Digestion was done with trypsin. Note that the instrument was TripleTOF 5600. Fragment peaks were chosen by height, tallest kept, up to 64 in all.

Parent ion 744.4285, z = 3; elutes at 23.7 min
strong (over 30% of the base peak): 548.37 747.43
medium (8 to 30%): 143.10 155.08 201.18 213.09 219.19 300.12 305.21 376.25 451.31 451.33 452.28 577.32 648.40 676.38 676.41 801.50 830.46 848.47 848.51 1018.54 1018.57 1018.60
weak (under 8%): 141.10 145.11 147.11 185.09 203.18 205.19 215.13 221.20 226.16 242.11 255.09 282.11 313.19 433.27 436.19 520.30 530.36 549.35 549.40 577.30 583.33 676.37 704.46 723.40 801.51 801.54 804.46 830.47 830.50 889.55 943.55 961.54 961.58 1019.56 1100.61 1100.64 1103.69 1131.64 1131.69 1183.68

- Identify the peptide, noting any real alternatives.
  1. [iTRAQ8plex]-AGSGVATLGLPDSPGVPK[iTRAQ8plex] (prob. 99%)

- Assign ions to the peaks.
  451.31 → y1
226.16 → y1++
548.37 → y2
704.46 → y4
801.51 → y5
1100.64 → y8
376.25 → b1
433.27 → b2
520.30 → b3
577.32 → b4
676.38 → b5
747.43 → b6
848.47 → b7
961.58 → b8
1018.57 → b9
1131.64 → b10
530.36 → y2-H2O
830.47 → b7-H2O
943.55 → b8-H2O
155.08 → int. PG
213.09 → int. PD
305.21 → cleaved tag